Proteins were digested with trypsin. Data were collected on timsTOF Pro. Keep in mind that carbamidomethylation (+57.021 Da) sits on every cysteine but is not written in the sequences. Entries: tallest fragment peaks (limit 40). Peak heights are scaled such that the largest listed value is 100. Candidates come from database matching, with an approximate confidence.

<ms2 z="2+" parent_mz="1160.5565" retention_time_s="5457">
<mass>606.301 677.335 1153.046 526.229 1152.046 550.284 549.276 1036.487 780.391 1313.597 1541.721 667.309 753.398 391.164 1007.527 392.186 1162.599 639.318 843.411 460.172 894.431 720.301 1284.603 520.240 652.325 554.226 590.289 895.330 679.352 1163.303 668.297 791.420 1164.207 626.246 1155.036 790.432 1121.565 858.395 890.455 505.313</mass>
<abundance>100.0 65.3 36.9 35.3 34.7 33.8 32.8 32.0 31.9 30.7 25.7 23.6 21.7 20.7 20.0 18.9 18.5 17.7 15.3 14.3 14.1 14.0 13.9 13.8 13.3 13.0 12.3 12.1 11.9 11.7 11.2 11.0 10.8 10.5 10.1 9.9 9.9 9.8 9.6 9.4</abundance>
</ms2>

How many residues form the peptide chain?
19 residues long.

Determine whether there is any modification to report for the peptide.
Nope.

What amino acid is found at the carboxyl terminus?
It is arginine (R).

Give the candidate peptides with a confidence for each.
FQDYLLNLNYDMLAGPNYR
Est. probability: 99%
Lower-ranked matches: n/a

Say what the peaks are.
549.28 y4, 606.30 y5 +G, 677.34 y6 +A, 790.43 y7 +L, 1036.49 y9 +DM, 1313.60 y11 +NY, 391.16 b3 +FQD, 554.23 b4 +Y, 667.31 b5 +L, 780.39 b6 +L, 894.43 b7 +N, 1007.53 b8 +L, 1121.57 b9 +N, 526.23 a4, 639.32 a5, 1152.05 parent-NH3²⁺, 520.24 int QDYL

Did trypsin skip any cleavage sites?
No.

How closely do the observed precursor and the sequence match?
The m/z should be 1160.5570 in theory, so the error is -0.4 ppm.

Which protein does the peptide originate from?
Uncharacterized protein (BJG266_LOCUS21126, A0A815MKL4, Adineta steineri), residues 376 to 394 (shared; other genes: 5).

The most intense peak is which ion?
The peak at m/z 606.301 comes from y5, that is, the last 5 residues (GPNYR), charge 1+.